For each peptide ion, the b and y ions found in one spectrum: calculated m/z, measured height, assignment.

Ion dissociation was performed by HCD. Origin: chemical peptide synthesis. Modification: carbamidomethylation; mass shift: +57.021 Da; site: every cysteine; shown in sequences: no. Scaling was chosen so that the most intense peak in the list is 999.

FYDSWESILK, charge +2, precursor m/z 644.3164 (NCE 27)
147.113 <61> <y1>
260.197 <71> <y2>
311.139 <239> <b2>
373.281 <27> <y3>
388.221 <4> <y6++>
426.166 <141> <b3>
431.737 <2> <y7++>
460.313 <97> <y4>
489.251 <2> <y8++>
513.198 <29> <b4>
570.782 <22> <y9++>
589.356 <117> <y5>
699.277 <6> <b5>
775.435 <134> <y6>
828.320 <6> <b6>
862.467 <261> <y7>
915.352 <5> <b7>
977.494 <999> <y8>
1028.436 <3> <b8>
1140.557 <180> <y9>

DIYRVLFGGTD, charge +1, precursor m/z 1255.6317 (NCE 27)
496.204 <34> <y5>
548.283 <134> <b4>
609.288 <80> <y6>
647.351 <85> <b5>
760.435 <64> <b6>
907.504 <73> <b7>
964.525 <39> <b8>
1027.521 <60> <y9>
1122.594 <302> <b10>
1140.605 <999> <y10>

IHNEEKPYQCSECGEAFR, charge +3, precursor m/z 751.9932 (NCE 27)
175.119 <51> <y1>
251.150 <722> <b2>
322.187 <19> <y2>
365.193 <73> <b3>
370.163 <10> <y6++>
393.224 <70> <y3>
494.236 <43> <b4>
506.248 <21> <b8++>
522.267 <12> <y4>
558.216 <20> <y9++>
570.278 <32> <b9++>
579.289 <82> <y5>
622.245 <22> <y10++>
623.278 <62> <b5>
650.293 <49> <b10++>
693.809 <20> <b11++>
703.777 <5> <y11++>
739.319 <129> <y6>
751.373 <47> <b6>
758.330 <40> <b12++>
816.351 <99> <y13++>
838.346 <15> <b13++>
868.362 <80> <y7>
880.872 <100> <y14++>
931.378 <18> <b15++>
945.393 <133> <y15++>
955.394 <115> <y8>
966.896 <14> <b16++>
1002.415 <999> <y16++>
1011.489 <11> <b8>
1040.430 <8> <b17++>
1070.944 <21> <y17++>
1115.424 <126> <y9>
1139.548 <17> <b9>
1243.483 <38> <y10>
1406.546 <18> <y11>
1503.599 <133> <y12>

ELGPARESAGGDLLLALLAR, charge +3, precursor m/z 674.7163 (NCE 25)
175.119 <57> <y1>
246.156 <195> <y2>
300.155 <130> <b3>
328.726 <56> <y6++>
359.240 <243> <y3>
385.268 <39> <y7++>
441.810 <16> <y8++>
456.233 <39> <b9++>
472.324 <370> <y4>
484.743 <30> <b10++>
543.361 <785> <y5>
570.768 <326> <b12++>
627.310 <671> <b13++>
656.445 <999> <y6>
683.852 <566> <b14++>
740.394 <213> <b15++>
769.529 <393> <y7>
775.912 <178> <b16++>
813.470 <23> <y16++>
832.454 <67> <b17++>
840.421 <30> <b8>
861.997 <560> <y17++>
882.614 <55> <y8>
888.996 <31> <b18++>
911.458 <75> <b9>
968.480 <23> <b10>
1025.501 <20> <b11>
1054.662 <19> <y10>
1111.683 <34> <y11>
1140.528 <178> <b12>
1253.612 <152> <b13>
1366.696 <54> <b14>

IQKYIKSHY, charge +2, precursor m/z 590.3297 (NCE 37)
182.081 <115> <y1>
242.150 <629> <b2>
319.140 <999> <y2>
406.172 <711> <y3>
469.758 <89> <y7++>
533.308 <233> <b4>
534.267 <790> <y4>
647.351 <725> <y5>
810.414 <926> <y6>
938.509 <874> <y7>

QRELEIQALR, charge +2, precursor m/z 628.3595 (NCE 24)
175.119 <999> <y1>
285.167 <301> <b2>
288.203 <61> <y2>
359.240 <135> <y3>
414.210 <229> <b3>
449.243 <116> <b7++>
484.762 <241> <b8++>
487.299 <159> <y4>
527.294 <95> <b4>
600.383 <987> <y5>
656.336 <727> <b5>
729.425 <225> <y6>
769.420 <152> <b6>
842.509 <239> <y7>
897.479 <178> <b7>
968.516 <237> <b8>
971.552 <493> <y8>
1081.600 <719> <b9>

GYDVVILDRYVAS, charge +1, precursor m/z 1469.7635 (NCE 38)
221.092 <147> <b2>
336.119 <999> <b3>
435.187 <628> <b4>
534.256 <225> <b5>
595.320 <401> <y5>
647.340 <45> <b6>
1031.552 <34> <b9>
1134.652 <67> <y10>

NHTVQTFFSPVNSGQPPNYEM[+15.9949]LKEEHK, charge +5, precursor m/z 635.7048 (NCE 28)
147.113 <58> <y1>
207.111 <33> <y3++>
252.109 <62> <b2>
284.172 <77> <y2>
290.646 <49> <b5++>
341.169 <63> <b6++>
353.157 <57> <b3>
414.704 <51> <b7++>
452.225 <57> <b4>
488.238 <34> <b8++>
510.913 <493> <y12+++>
531.754 <75> <b9++>
542.257 <101> <y4>
580.280 <130> <b10++>
580.284 <130> <b5>
611.792 <39> <y9++>
629.814 <43> <b11++>
681.331 <279> <b6>
686.836 <38> <b12++>
705.005 <196> <y18+++>
717.340 <224> <y11++>
730.352 <53> <b13++>
734.016 <118> <y19+++>
765.867 <999> <y12++>
822.892 <70> <b15++>
828.400 <170> <b7>
829.896 <46> <y13++>
901.923 <66> <y15++>
958.944 <99> <y16++>
975.468 <72> <b8>
1062.500 <73> <b9>

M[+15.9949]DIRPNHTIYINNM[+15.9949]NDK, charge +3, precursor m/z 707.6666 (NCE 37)
147.113 <267> <y1>
262.140 <303> <y2>
263.070 <168> <b2>
372.179 <62> <b6++>
376.183 <292> <y3>
432.698 <74> <y7++>
440.708 <792> <b7++>
491.232 <854> <b8++>
523.218 <186> <y4>
532.255 <163> <b4>
547.774 <183> <b9++>
629.306 <166> <b10++>
629.308 <166> <b5>
637.261 <246> <y5>
685.848 <35> <b11++>
742.869 <55> <b12++>
743.350 <999> <b6>
751.304 <439> <y6>
864.388 <284> <y7>
873.423 <52> <y14++>
880.409 <193> <b7>
981.457 <53> <b8>
1027.451 <331> <y8>
1094.541 <53> <b9>
1140.535 <86> <y9>
1241.583 <30> <y10>
1257.604 <25> <b10>